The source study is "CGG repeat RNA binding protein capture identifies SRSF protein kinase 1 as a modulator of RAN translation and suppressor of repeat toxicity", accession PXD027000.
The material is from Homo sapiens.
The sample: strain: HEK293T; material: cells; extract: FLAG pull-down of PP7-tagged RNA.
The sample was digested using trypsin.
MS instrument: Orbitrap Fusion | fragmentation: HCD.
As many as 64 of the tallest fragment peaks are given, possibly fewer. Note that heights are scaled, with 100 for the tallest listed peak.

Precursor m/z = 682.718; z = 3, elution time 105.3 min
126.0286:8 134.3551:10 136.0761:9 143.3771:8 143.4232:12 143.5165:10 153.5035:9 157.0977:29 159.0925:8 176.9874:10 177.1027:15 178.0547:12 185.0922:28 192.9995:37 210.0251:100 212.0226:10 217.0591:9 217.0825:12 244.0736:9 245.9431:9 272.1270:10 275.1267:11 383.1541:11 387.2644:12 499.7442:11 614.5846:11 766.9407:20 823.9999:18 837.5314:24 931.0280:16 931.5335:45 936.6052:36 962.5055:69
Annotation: 387.2644 is y3, 837.5314 is y7, 936.6052 is y8, 766.9407 is y13++, 931.5335 is y16++, 185.0922 is b2, 272.1270 is b3, 383.1541 is b4-H2O, 157.0977 is a2
Assignment: SPSELFAQHIVTIVHHVK(+4), very likely, 90%
PTMs: a SILAC label on K18; Formula: C94H144[2H]4N26O25; Intensity explained: 33%; Protein: Thyroid hormone receptor-associated protein 3 (THRAP3, Q9Y2W1); Stretches of unproven order: S1-P2, E4-L5, F6-I10, T12-H15, H16-K18